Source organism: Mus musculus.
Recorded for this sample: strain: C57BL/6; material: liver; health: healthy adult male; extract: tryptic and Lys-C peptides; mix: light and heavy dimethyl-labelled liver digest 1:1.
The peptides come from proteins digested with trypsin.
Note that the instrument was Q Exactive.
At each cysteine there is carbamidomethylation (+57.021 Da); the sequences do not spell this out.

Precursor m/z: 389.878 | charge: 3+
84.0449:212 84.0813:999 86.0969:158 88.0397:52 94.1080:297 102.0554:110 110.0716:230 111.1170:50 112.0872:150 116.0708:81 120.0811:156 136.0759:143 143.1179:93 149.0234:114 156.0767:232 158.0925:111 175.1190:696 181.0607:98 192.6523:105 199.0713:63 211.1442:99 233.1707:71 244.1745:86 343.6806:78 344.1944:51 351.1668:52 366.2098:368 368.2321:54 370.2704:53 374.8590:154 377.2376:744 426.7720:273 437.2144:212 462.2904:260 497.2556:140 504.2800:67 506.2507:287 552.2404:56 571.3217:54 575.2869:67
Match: (me2)-KAK(me2)MTDFDR
Assignment confidence: 0.60
Other possibilities: K(me2)AK(me2)MTDFDR, probability 0.30
The doubt is over which residue is modified.
Fragment assignments under the best match: immonium K-NH3 at 84.0813, y1+ at 175.1190, b6++ at 366.2098, y8++ at 506.2507, y3+ at 437.2144, immonium F at 120.0811, immonium R-NH3 at 112.0872, b8++ at 497.2556, y1-NH3+ at 158.0925, b3++ at 192.6523, b2-NH3+ at 211.1442, y4+ at 552.2404, immonium D at 88.0397